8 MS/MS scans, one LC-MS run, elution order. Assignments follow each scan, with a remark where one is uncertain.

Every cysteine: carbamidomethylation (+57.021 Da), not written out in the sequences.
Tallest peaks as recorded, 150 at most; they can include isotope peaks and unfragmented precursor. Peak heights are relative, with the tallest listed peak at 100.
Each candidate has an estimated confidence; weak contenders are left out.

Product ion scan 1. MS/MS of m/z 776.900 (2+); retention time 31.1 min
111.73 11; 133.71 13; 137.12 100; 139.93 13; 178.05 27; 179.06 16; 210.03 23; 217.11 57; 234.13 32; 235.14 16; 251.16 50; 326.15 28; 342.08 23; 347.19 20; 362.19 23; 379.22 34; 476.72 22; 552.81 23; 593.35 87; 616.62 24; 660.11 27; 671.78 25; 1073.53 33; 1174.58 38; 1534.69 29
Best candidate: NK[+8.0142]QTYSTEPNNLK[+8.0142] 90%
Labelled peaks: 137.12 = y1-H2O; 234.13 = b2-NH3; 251.16 = b2; 326.15 = int PNN; 362.19 = b3-NH3; 379.22 = b3; 593.35 = y5; 1073.53 = y9; 1174.58 = y10

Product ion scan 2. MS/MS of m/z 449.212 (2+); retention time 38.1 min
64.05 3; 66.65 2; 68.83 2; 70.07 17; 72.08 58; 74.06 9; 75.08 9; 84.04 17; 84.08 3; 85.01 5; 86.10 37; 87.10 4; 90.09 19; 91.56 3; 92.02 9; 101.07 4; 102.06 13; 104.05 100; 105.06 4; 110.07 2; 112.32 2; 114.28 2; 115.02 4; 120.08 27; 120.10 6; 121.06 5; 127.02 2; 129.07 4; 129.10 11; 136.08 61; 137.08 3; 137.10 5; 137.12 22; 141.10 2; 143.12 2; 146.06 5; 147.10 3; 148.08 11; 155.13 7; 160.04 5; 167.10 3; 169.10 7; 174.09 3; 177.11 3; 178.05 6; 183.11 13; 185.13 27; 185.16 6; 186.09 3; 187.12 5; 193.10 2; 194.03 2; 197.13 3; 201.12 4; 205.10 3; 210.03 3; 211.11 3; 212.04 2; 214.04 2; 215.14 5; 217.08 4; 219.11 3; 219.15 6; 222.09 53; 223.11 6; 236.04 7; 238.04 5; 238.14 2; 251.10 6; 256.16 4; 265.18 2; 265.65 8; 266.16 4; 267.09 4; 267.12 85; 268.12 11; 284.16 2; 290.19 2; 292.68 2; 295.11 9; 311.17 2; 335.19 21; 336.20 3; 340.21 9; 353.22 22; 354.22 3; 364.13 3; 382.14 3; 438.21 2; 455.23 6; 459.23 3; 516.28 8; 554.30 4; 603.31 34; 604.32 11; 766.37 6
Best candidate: MYSYPAR[+10.0083] 99%
Labelled peaks: 70.07 = imm(P); 104.05 = imm(M); 105.06 = imm(M) M+1; 136.08 = imm(Y); 137.08 = imm(Y) M+1; 141.10 = int PA-CO; 169.10 = int PA; 185.13 = y1; 223.11 = int YS-CO; 251.10 = int YS; 256.16 = y2; 267.12 = a2; 268.12 = a2 M+1; 295.11 = b2; 353.22 = y3; 364.13 = b3-H2O; 382.14 = b3; 516.28 = y4; 603.31 = y5; 604.32 = y5 M+1; 766.37 = y6

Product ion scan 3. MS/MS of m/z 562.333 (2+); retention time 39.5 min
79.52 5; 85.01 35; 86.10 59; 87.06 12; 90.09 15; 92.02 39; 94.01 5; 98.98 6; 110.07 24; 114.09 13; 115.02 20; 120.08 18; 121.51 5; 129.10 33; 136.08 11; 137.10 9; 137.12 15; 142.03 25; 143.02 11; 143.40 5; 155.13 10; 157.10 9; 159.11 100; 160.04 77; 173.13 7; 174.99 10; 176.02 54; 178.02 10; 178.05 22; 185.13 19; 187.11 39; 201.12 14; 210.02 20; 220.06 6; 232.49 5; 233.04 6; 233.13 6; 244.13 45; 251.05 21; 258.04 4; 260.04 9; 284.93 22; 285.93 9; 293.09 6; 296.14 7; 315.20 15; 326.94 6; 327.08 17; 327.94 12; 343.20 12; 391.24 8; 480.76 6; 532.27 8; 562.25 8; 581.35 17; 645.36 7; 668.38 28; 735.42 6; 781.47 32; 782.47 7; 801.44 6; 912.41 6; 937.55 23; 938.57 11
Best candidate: SVGVISPYR[+10.0083]K[+8.0142] 99%
Labelled peaks: 86.10 = imm(L/I); 136.08 = imm(Y); 137.12 = y1-H2O; 155.13 = y1; 159.11 = a2; 187.11 = b2; 244.13 = b3; 315.20 = a4; 343.20 = b4; 391.24 = y6²⁺; 581.35 = y4; 668.38 = y5; 781.47 = y6; 782.47 = y6 M+1; 937.55 = y8

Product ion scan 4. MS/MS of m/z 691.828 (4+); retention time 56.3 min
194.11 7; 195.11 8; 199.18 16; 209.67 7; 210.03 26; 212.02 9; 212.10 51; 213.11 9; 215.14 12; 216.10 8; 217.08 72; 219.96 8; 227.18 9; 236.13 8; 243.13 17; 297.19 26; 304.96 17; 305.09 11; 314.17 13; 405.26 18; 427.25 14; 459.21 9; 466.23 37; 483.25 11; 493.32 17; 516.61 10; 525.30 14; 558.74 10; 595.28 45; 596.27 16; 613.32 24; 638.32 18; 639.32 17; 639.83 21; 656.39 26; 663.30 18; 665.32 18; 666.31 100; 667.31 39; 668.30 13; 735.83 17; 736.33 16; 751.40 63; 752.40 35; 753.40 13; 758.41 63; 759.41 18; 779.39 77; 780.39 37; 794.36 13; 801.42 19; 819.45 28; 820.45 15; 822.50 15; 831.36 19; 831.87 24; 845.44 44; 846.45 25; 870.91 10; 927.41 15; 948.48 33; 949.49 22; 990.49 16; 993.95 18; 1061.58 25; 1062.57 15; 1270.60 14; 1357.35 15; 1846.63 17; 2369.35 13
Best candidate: R[+10.0083]SPDEALPGGLSGCSSGSGHSPYALER[+10.0083] 90%
Labelled peaks: 212.10 = int PGG; 213.11 = int PGG M+1; 305.09 = int SGC; 314.17 = y2; 427.25 = y3; 466.23 = b4; 483.25 = y8-NH3²⁺; 595.28 = b5; 666.31 = b6; 667.31 = b6 M+1; 751.40 = a7; 752.40 = a7 M+1; 753.40 = a7 M+2; 758.41 = y6; 759.41 = y6 M+1; 779.39 = b7; 780.39 = b7 M+1; 831.36 = y16²⁺; 831.87 = y16²⁺ M+1; 845.44 = y7; 846.45 = y7 M+1; 990.49 = b10; 1270.60 = y12

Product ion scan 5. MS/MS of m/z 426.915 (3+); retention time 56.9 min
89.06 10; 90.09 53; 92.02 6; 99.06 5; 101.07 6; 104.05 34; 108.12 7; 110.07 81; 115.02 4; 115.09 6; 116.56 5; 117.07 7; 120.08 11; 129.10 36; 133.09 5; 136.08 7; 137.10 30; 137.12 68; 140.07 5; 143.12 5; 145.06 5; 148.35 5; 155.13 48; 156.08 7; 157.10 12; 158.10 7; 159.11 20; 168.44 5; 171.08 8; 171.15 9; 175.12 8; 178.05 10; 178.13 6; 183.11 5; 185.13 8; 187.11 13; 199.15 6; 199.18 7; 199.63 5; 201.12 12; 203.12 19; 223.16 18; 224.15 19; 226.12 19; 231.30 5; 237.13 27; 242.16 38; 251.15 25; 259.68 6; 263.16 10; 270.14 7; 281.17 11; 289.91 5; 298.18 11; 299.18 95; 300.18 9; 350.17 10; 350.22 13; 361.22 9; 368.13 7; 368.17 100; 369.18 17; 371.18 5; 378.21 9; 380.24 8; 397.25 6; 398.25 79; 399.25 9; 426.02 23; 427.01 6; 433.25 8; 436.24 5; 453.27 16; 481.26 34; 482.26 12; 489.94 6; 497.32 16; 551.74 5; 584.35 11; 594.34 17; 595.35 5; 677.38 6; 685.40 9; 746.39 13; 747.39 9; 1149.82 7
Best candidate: MVHILTSVVGSK[+8.0142] 99%
Labelled peaks: 104.05 = imm(M); 110.07 = imm(H); 117.07 = int GS-CO; 129.10 = int VG-CO; 137.12 = y1-H2O; 145.06 = int GS; 155.13 = y1; 157.10 = int VG; 159.11 = int SV-CO; 171.15 = int VV-CO; 187.11 = int SV; 199.15 = int VV; 199.63 = y4²⁺; 203.12 = a2; 223.16 = int HI-CO; 224.15 = y2-H2O; 237.13 = int VH; 242.16 = y2; 251.15 = int HI; 281.17 = y3-H2O; 299.18 = y3; 350.17 = b3-H2O; 350.22 = int VHI; 368.17 = b3; 369.18 = b3 M+1; 380.24 = y4-H2O; 398.25 = y4; 399.25 = y4 M+1; 453.27 = a4; 481.26 = b4; 482.26 = b4 M+1; 497.32 = y5; 584.35 = y6; 594.34 = b5; 595.35 = b5 M+1; 677.38 = b6-H2O; 685.40 = y7

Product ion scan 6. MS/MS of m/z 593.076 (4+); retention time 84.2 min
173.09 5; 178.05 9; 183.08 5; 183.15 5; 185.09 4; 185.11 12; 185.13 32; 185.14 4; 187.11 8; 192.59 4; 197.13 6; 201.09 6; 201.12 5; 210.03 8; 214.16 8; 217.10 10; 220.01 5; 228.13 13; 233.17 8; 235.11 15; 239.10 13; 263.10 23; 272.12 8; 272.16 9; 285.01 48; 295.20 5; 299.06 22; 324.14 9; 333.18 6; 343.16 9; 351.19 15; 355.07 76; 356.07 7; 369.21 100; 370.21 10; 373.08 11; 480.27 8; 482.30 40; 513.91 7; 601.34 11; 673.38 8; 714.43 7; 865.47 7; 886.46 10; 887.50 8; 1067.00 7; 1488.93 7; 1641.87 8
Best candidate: FDVQLK[+8.0142]DLEK[+8.0142]WQNNLLPSR[+10.0083] 85% / something else 15%
Labelled peaks: 185.11 = y3²⁺; 185.13 = y1; 235.11 = a2; 263.10 = b2; 272.16 = y2; 343.16 = int DVQ; 369.21 = y3; 370.21 = y3 M+1; 482.30 = y4

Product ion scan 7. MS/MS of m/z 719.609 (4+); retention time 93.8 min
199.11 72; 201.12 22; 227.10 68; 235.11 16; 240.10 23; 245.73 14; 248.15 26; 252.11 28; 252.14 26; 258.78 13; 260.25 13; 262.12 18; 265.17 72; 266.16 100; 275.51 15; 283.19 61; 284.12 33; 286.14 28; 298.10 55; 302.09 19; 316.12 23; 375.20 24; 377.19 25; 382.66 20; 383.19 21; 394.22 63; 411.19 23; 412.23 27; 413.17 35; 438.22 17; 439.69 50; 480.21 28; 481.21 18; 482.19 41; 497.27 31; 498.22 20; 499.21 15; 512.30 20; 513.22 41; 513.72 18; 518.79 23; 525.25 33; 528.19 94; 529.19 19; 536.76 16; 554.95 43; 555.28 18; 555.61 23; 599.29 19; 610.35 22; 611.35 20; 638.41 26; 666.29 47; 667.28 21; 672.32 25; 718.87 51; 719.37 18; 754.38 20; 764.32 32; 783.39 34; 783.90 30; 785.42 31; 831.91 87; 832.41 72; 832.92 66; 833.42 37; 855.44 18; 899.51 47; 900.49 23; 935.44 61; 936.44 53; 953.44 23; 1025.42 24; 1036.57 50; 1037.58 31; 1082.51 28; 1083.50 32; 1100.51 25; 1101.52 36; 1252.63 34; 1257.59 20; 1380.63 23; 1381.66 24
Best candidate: EADLSWK[+8.0142]DFLPEGEDVHNFLLEQK[+8.0142] 90%
Labelled peaks: 265.17 = y2-H2O; 266.16 = y2-NH3; 283.19 = y2; 284.12 = int PEG; 298.10 = b3-H2O; 316.12 = b3; 375.20 = int NFL; 394.22 = y3-H2O; 411.19 = b4-H2O; 412.23 = y3; 413.17 = int PEGE; 438.22 = int WK[+8.0142]D; 498.22 = b5-H2O; 512.30 = int K[+8.0142]DFL; 518.79 = y8²⁺; 525.25 = int SWK[+8.0142]D; 528.19 = int PEGED; 529.19 = int PEGED M+1; 554.95 = y14³⁺; 555.28 = y14³⁺ M+1; 555.61 = y14³⁺ M+2; 638.41 = y5; 783.39 = y13²⁺; 831.91 = y14²⁺; 832.41 = y14²⁺ M+1; 832.92 = y14²⁺ M+2; 833.42 = y14²⁺ M+3; 899.51 = y7; 935.44 = b8-H2O; 936.44 = b8-H2O M+1; 953.44 = b8; 1036.57 = y8; 1037.58 = y8 M+1; 1082.51 = b9-H2O; 1083.50 = b9-NH3; 1100.51 = b9

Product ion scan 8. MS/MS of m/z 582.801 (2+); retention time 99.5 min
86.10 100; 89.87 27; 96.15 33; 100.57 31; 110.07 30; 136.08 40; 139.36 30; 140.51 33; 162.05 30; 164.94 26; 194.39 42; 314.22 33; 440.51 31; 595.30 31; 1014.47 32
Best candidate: not identified

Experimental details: The sample originates from Homo sapiens. Conditions of this sample: strain: HEK293; material: cells; extract: streptavidin pulldown; silac mix: light naive cells vs heavy SBP-tagged eIF4A1-expressing cells. Peptides were generated by digestion with trypsin. Measured on Q Exactive.